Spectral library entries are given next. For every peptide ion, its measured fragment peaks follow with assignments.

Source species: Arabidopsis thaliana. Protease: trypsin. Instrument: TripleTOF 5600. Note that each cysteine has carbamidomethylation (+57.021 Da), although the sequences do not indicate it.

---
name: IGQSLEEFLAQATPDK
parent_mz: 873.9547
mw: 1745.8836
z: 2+
mz: [120.0813,183.1456,201.1229,209.0708,216.0963,274.1120,279.1777,299.1738,300.1476,339.1924,352.1540,359.1905,368.1953,411.2277,413.2338,425.2115,454.2687,460.2406,480.2354,531.2811,613.2723,637.8157,640.1789,641.2432,659.3304,701.3506,730.3670,830.3893,843.4601,855.9240,856.2491,864.4207,864.9341,886.4580,904.4404,957.4906,990.5303,1016.7066,1017.5246,1028.5046,1050.5953,1088.5571,1100.5624,1119.5643,1120.6357,1213.6492,1216.6296,1248.6018,1249.6213,1289.6456,1290.6462,1361.6924,1370.5027,1370.6780,1388.7197,1434.5282,1438.7655,1439.7480,1448.6858,1448.7742,1449.7472,1452.4841,1483.6093,1709.8229]
y: [5.6,8.5,5.6,5.6,5.6,5.6,5.6,13.2,5.6,5.6,5.7,32.0,10.4,8.5,8.5,10.8,8.5,15.1,7.5,10.4,5.6,5.6,5.6,5.6,15.1,11.3,21.7,8.5,13.2,17.4,11.3,22.9,100.0,8.5,8.5,7.5,19.8,5.6,5.6,7.3,5.6,13.2,5.6,39.7,5.6,5.6,5.6,43.5,16.0,8.5,18.8,14.1,5.6,6.5,16.9,5.6,5.6,11.3,14.1,6.5,7.5,5.6,5.6,19.6]
ion: ["F immonium",null,"int. SL",null,"int. QS",null,null,"b3",null,null,null,"y3","b4-H2O",null,"y8-H2O(2+)",null,null,"y4",null,"y5",null,null,null,null,"y6",null,"y7",null,"y8",null,null,null,"prec-H2O(2+)",null,"b8",null,"y9",null,"b9",null,null,"b10",null,"y10",null,null,"b11","y11",null,null,null,"y12",null,"b13-H2O","b13",null,null,null,null,null,null,null,null,null]
Reliability: 90%

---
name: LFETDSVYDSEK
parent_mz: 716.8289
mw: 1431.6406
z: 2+
mz: [102.0572,112.0490,120.0812,129.1029,147.1121,185.0526,213.0871,217.0845,231.1006,233.1648,249.1264,261.1596,276.1627,277.1172,286.1049,304.1157,310.1007,328.1168,363.1878,366.1322,385.1694,390.2039,397.1392,415.1460,431.1867,460.1992,465.2056,478.2122,486.1997,491.2456,496.2059,503.2035,514.2141,586.7558,606.2821,623.2654,639.3405,641.2764,651.2831,660.2826,667.3222,677.2698,693.3040,707.8240,740.3445,792.3709,809.3649,827.3776,861.3242,879.3309,879.4067,880.3917,942.4039,1025.4398,1025.5646,1043.4510,1136.4603,1154.4884,1172.4937,1173.4800,1267.5361,1268.5759,1301.5591,1319.5614]
y: [1.2,1.8,14.2,1.2,1.5,1.2,2.1,1.2,1.5,42.8,4.5,23.2,2.4,6.6,2.4,1.5,2.1,1.8,13.5,2.1,1.5,6.9,2.4,3.6,1.5,1.5,1.7,10.3,2.0,3.5,1.5,1.5,2.7,1.5,3.9,2.4,1.8,24.3,1.8,2.7,9.4,1.5,1.5,8.6,8.5,2.7,1.9,21.4,1.5,1.8,3.9,4.5,28.1,3.0,3.9,58.5,1.5,10.0,100.0,5.8,1.2,5.6,1.5,15.9]
ion: [null,null,"F immonium","y1-H2O","y1",null,null,null,null,"a2",null,"b2",null,"int. FE","int. TDS-H2O","int. TDS",null,null,"y3",null,null,"b3",null,null,null,"y4-H2O",null,"y4",null,"b4",null,null,null,"y10(2+)","b5","y5-H2O",null,"y5","y11-H2O(2+)","y11(2+)",null,null,"b6","prec-H2O(2+)","y6","b7","y7-H2O","y7",null,null,null,null,"y8","y9-H2O",null,"y9",null,"y10-H2O","y10",null,null,null,"y11-H2O","y11"]
Reliability: 99%